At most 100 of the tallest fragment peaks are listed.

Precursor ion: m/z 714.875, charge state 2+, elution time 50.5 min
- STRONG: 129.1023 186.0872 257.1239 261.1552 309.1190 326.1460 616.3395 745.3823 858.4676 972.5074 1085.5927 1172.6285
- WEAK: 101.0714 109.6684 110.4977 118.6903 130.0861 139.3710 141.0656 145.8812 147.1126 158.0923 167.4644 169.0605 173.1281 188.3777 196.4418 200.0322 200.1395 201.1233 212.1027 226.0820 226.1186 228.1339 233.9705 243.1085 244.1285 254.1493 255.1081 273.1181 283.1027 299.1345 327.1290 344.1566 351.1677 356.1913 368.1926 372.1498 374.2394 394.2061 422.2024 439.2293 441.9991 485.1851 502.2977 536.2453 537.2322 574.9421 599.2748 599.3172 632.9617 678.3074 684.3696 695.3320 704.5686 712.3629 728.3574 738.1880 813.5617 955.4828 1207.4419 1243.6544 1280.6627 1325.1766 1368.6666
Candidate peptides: {"ANASLNLENQINK": "99%"}
Elemental formula: C59H101N19O22
Share of listed intensity explained: 70%
Backbone bonds with an ion: 11 of 12
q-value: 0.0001
Source protein: Envoplakin a (evpla, A0A671YGU6)
Residues: 607-619
Neutral mass: 1427.735 Da
Ion assignments: 101.0714: immonium Q | 129.1023: y1-18 | 130.0861: y1-17 | 147.1126: y1 | 158.0923: a2 | 169.0605: b2-17 | 173.1281: internal SL-28 | 186.0872: b2 | 200.1395: internal LN-28 | 201.1233: internal SL | 228.1339: internal LN | 243.1085: internal NQ | 244.1285: y2-17 | 255.1081: internal NAS-18 | 257.1239: b3 | 261.1552: y2 | 273.1181: internal NAS | 326.1460: b4-18 | 327.1290: b4-17 | 344.1566: b4 | 356.1913: internal NQI | 372.1498: internal ENQ | 374.2394: y3 | 439.2293: b5-18 | 502.2977: y4 | 599.3172: y5-17 | 616.3395: y5 | 684.3696: b7 | 728.3574: y6-17 | 745.3823: y6 | 858.4676: y7 | 955.4828: y8-17 | 972.5074: y8 | 1085.5927: y9 | 1172.6285: y10 | 1243.6544: y11

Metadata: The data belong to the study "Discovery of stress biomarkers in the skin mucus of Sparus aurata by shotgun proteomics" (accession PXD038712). organism=Sparus aurata. Recorded for this sample: material: skin mucus; treatment: hypoxia. The proteins underwent trypsin digestion. These spectra were measured on Q Exactive.